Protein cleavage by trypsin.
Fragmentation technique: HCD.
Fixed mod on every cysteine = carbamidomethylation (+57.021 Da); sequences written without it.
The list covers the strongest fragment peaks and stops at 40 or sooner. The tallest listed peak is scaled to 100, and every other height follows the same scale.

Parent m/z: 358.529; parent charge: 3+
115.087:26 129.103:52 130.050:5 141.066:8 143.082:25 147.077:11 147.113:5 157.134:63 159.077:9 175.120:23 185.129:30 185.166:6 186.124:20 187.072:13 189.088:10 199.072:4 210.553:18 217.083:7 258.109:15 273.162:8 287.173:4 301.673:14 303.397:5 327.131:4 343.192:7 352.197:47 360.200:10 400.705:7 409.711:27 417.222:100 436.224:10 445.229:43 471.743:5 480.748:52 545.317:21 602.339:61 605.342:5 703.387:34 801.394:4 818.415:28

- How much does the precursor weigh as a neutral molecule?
  1072.565 Da = 3 × (m/z − 1.00728).

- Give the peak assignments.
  [(115.087, "internal AA-28"), (141.066, "internal TG-18"), (143.082, "internal AA"), (157.134, "a2"), (159.077, "internal TG"), (175.120, "y1"), (185.129, "b2"), (186.124, "internal GK"), (187.072, "internal AD"), (189.088, "internal DT-28"), (199.072, "internal DT-18"), (217.083, "internal DT"), (258.109, "internal AAD"), (273.162, "y5(2+)"), (287.173, "internal TGK"), (301.673, "y6(2+)"), (343.192, "y7-18(2+)"), (352.197, "y7(2+)"), (360.200, "y3"), (400.705, "y8-18(2+)"), (409.711, "y8(2+)"), (417.222, "y4"), (436.224, "y9-18(2+)"), (445.229, "y9(2+)"), (471.743, "y10-18(2+)"), (480.748, "y10(2+)"), (545.317, "y5"), (602.339, "y6"), (703.387, "y7"), (801.394, "y8-17"), (818.415, "y8")]

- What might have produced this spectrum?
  {"LAADTGKGGQR": "high"}

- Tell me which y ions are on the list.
  y1, y3, y4, y5, y6, y7, y8, y9 and y10.

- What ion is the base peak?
  m/z 417.222 is assigned as y4, that is, the last 4 residues (GGQR), charge 1+.